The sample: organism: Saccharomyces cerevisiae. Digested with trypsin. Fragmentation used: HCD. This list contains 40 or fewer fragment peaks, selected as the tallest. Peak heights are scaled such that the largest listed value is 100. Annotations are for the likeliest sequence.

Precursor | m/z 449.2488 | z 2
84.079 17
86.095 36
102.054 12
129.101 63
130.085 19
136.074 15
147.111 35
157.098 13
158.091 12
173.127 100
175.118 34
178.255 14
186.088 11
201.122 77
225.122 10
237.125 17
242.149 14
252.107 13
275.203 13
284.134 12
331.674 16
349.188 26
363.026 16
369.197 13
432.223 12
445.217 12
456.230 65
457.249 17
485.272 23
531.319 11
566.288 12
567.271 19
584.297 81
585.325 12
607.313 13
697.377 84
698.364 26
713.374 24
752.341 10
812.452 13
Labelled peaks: 175.118 (y_1) | 369.197 (y_3) | 456.230 (y_4) | 697.377 (y_6) | 349.188 (y_6²⁺) | 201.122 (b_2) | 158.091 (y_1-NH3) | 284.134 (y_5-NH3²⁺) | 173.127 (a_2) | 242.149 (int(LQ)) | 86.095 (imm. L/I)
Peptide: SLLQSGHR (95%)
Explained intensity: 45% | Cleavages seen: 4 of 7 | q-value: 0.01 | Precursor neutral mass: 896.483 Da | Stretches of unproven order: S1-L2, L3-Q4, G6-H7